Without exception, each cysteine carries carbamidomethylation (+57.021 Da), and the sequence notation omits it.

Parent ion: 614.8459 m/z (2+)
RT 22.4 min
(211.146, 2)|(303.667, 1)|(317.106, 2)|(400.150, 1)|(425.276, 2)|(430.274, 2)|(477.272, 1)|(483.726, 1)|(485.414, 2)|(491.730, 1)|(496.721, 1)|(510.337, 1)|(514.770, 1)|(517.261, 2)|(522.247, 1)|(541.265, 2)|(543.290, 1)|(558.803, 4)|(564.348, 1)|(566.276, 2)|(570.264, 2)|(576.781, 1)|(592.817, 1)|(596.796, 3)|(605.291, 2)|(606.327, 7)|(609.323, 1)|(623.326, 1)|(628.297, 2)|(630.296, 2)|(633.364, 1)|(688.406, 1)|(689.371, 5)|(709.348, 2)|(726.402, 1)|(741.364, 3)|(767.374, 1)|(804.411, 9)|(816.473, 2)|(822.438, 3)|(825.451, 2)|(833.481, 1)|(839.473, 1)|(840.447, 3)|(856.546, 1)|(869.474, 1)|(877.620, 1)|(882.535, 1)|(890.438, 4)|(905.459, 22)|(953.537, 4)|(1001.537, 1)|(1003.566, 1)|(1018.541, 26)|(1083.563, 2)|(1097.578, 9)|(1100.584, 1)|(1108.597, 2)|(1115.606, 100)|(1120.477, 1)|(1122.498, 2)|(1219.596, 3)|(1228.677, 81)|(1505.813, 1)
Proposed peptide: IPLTDNSVIEK [0.99]
Formula: C54H93N13O19
Matched intensity: 78%
Backbone bonds with an ion: 8 of 10
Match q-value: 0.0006
Measured neutral mass: 1227.677 Da
Order taken from the database: N6-S7, E10-K11
Fragment annotation: y6 = 689.371, y7 = 804.411, y8 = 905.459, y9 = 1018.541, y10 = 1115.606, b2 = 211.146, b4 = 425.276, b7 = 741.364, b8 = 840.447, b9 = 953.537, y10-18 = 1097.578, b8-18 = 822.438, parent-17^2+ = 606.327, parent = 1228.677, internal PLTDN = 541.265, internal PLTDNS = 628.297

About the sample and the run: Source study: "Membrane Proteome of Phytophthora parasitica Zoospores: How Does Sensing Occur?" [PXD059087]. The sample is from Phytophthora nicotianae. Sample details: material: zoospore cell body membrane fraction; time: zoospore stage; medium: V8 liquid medium, then 2% water agar for 7 days, zoospores released in water; extract: membrane-enriched (Mem-PER), SDS-PAGE gel band in-gel tryptic digest. Enzyme used for proteolysis: trypsin. Mass spectrometer: timsTOF Pro.